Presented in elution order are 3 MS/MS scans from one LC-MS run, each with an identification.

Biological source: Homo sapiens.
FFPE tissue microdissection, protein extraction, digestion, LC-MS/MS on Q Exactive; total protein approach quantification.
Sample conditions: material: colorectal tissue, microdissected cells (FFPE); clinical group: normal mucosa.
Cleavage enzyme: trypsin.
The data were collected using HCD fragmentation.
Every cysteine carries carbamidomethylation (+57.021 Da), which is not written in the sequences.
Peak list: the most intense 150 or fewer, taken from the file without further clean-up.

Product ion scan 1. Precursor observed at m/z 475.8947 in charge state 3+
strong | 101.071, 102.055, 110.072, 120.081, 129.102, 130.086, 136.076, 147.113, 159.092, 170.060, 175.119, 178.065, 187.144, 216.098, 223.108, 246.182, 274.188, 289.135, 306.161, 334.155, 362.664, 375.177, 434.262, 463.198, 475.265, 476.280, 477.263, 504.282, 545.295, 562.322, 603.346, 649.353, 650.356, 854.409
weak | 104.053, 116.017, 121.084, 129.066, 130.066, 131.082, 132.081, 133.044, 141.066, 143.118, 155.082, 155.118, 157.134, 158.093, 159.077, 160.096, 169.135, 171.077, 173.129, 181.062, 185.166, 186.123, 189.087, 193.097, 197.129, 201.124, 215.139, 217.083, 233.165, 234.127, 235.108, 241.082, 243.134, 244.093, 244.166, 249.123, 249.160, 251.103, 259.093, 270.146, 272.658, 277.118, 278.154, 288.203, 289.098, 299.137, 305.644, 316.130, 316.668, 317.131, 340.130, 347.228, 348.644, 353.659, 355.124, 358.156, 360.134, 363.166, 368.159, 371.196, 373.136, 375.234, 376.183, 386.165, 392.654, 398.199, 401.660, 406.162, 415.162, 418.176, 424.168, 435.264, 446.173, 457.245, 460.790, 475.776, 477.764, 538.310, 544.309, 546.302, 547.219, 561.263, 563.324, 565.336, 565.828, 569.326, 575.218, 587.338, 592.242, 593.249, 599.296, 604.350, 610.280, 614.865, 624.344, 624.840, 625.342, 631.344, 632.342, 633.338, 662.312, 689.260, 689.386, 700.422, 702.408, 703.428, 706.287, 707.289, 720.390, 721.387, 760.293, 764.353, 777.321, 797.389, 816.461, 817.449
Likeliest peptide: WFEENASQSTVK (confident, 99%)
Molecular formula: C63H92N16O22
Precursor mass error: +3.5 ppm
Matched intensity: 38%
Protein's organism: Homo sapiens
Order taken from the database: W1-F2
Ion assignments: y6 (649.35) | y4 (434.26) | y1 (147.11) | imm. F (120.08) | imm. W (159.09) | y5 (562.32) | y1-18 (129.10) | y5-17 (545.30) | y1-17 (130.09) | y2 (246.18) | a2 (306.16) | y6 iso1 (650.36) | imm. Q (101.07) | b2 (334.16) | b3 (463.20) | imm. E (102.06) | b5 (706.29) | b4 (592.24) | y3 (347.23) | b5-17 (689.26) | y5-18 (544.31) | y5-17 iso1 (546.30) | y7 (720.39) | EEN-18 internal (355.12) | b5 iso1 (707.29) | y5 iso1 (563.32) | FEE internal (406.16) | EEN internal (373.14) | y4 iso1 (435.26) | b4 iso1 (593.25) | b6-17 (760.29) | y6-17^2+ (316.67) | y6-18 (631.34) | y7 iso1 (721.39) | y5-18^2+ (272.66) | y6-18 iso1 (632.34) | imm. F iso1 (121.08) | b6 (777.32) | imm. W iso1 (160.10)

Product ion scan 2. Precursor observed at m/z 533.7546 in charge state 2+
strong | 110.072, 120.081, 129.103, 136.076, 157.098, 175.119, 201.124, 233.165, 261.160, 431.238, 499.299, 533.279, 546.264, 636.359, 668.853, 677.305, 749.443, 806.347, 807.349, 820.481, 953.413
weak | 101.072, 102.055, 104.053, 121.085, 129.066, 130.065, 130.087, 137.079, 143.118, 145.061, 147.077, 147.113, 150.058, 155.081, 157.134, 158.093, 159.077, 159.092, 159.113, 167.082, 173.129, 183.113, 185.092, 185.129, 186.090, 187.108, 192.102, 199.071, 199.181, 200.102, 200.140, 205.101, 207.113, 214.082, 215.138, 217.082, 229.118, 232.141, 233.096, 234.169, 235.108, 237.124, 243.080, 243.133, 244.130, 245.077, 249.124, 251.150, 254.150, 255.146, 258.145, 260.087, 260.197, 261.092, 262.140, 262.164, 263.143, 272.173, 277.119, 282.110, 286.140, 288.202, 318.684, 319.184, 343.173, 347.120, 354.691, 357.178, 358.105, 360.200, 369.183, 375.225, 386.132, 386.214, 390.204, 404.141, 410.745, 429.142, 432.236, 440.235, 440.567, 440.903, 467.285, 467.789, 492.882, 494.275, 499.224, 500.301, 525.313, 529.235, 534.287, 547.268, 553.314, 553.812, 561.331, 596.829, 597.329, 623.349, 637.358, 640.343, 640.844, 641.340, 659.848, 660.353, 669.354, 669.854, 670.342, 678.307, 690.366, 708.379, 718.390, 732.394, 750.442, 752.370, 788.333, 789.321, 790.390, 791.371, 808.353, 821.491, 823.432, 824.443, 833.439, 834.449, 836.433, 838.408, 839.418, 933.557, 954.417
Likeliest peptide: LFEMDAQGR (confident, 99%)
Molecular formula: C45H71N13O15S
Precursor mass error: +3.1 ppm
Matched intensity: 48%
Protein's organism: Homo sapiens
Order taken from the database: none
Ion assignments: y7 (806.35) | a2 (233.17) | imm. F (120.08) | y6 (677.31) | y4 (431.24) | b2 (261.16) | y5 (546.26) | y7 iso1 (807.35) | y8 (953.41) | y1 (175.12) | FE internal (277.12) | y2 (232.14) | FE-28 internal (249.12) | y6 iso1 (678.31) | imm. M (104.05) | y7-18 (788.33) | a2 iso1 (234.17) | b3 (390.20) | imm. E (102.06) | y8 iso1 (954.42) | EM-28 internal (233.10) | imm. Q (101.07) | y3 (360.20) | imm. F iso1 (121.09) | y5 iso1 (547.27) | b2 iso1 (262.16) | EM internal (261.09) | y7-17 (789.32) | y4 iso1 (432.24) | y1-17 (158.09) | y3-17 (343.17) | EM-18 internal (243.08) | y7 iso2 (808.35) | y5-17 (529.24) | AQ internal (200.10)

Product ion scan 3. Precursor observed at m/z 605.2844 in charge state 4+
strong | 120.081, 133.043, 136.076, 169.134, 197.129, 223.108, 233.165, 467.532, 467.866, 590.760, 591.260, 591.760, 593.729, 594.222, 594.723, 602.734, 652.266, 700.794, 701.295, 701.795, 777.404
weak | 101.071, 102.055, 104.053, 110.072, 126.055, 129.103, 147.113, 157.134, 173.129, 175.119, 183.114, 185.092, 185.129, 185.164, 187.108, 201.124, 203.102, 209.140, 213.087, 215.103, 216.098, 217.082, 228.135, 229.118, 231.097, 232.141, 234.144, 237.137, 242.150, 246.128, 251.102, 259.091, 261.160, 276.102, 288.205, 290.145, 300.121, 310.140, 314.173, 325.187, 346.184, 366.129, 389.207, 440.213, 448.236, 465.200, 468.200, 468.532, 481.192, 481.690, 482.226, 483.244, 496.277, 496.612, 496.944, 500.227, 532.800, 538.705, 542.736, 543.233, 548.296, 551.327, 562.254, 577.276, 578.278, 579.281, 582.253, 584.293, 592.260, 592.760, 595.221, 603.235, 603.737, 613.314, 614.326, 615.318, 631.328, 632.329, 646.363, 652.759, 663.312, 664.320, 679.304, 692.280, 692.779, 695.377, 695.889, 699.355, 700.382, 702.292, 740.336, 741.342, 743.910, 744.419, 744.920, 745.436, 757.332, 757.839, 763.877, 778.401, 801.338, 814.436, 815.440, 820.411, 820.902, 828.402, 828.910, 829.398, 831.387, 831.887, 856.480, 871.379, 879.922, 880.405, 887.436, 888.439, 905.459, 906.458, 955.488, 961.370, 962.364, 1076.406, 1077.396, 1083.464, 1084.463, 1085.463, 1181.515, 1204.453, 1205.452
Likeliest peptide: FLLSQGVCIPVQDCGCTHNGR (confident, 99%)
Molecular formula: C100H160N32O32S3
Precursor mass error: +1.9 ppm
Matched intensity: 47%
Protein's organism: Homo sapiens
Order taken from the database: F1-L2, L3-G6, G15-C16
Ion assignments: y12^2+ (700.79) | y12^2+ iso1 (701.30) | y10-17^2+ (594.22) | y12^2+ iso2 (701.80) | y12^3+ (467.53) | imm. C(cam) (133.04) | imm. F (120.08) | y10^2+ (602.73) | a2 (233.17) | y10-17^2+ iso1 (594.72) | y12^3+ iso1 (467.87) | y10-18^2+ (593.73) | y11^2+ (652.27) | y1 (175.12) | b2 (261.16) | y10^2+ iso1 (603.24) | y8 (961.37) | y3 (346.18) | y12-17^2+ (692.28) | y9 (1076.41) | y8^2+ (481.19) | y7 (801.34) | y4 (483.24) | PVQD internal (440.21) | b8 (905.46) | y10 (1204.45) | imm. Q (101.07) | b6 (646.36) | b7 (745.44) | y13^2+ (757.33) | PVQ internal (325.19) | y12^2+ iso3 (702.29) | y9^2+ (538.71) | y10-17^2+ iso2 (595.22) | y2 (232.14) | imm. H (110.07) | y5 (584.29) | y8^2+ iso1 (481.69) | y12-17^2+ iso1 (692.78) | y10^2+ iso2 (603.74) | y13^2+ iso1 (757.84) | y12^3+ iso2 (468.20) | b8-17 (888.44) | b8 iso1 (906.46) | y12^3+ iso3 (468.53) | b8-18 (887.44) | y10 iso1 (1205.45)
Probably co-isolated: ISETSLPPDMYECLR [z=3] - b2 (201.12) | y2 (288.21) | y3 (448.24) | y4 (577.28) | b6 (631.33) | y5 (740.34) | y6 (871.38) | y8 (1083.46)